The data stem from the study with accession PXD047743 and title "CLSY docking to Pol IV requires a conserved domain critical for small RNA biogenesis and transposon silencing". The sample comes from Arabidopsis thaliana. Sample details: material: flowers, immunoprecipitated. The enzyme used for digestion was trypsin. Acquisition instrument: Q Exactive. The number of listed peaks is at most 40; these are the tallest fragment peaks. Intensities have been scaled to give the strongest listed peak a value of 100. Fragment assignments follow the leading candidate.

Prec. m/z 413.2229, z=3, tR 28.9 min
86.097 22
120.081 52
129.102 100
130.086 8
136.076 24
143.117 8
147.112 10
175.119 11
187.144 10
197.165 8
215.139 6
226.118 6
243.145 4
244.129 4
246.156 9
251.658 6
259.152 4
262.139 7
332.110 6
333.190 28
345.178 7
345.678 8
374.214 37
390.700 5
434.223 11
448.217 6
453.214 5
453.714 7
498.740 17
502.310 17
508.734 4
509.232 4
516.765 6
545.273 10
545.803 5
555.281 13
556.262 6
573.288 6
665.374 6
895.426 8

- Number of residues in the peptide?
  It contains 10 residues.

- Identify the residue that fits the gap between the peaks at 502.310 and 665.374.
  The interval measures 163.064 and matches tyrosine (Y), residue mass 163.063.

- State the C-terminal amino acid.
  Arginine, written R.

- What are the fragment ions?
  * 86.10 = Imm-L/I
* 136.08 = Imm-Y
* 175.12 = y(1)
* 187.14 = internal LT-CO
* 215.14 = internal LT
* 243.15 = y(4)-NH3 2+
* 246.16 = y(2)
* 251.66 = y(4) 2+
* 332.11 = internal TDD
* 333.19 = y(5) 2+
* 374.21 = y(3)
* 390.70 = y(6) 2+
* 448.22 = y(7) 2+
* 498.74 = y(8) 2+
* 502.31 = y(4)
* 555.28 = y(9) 2+
* 556.26 = b(5)-NH3
* 573.29 = b(5)
* 665.37 = y(5)
* 895.43 = y(7)

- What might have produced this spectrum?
  KLTDDYKQAR
Est. probability: 99%

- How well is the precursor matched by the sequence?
  Expected m/z 413.2227; deviation +0.5 ppm.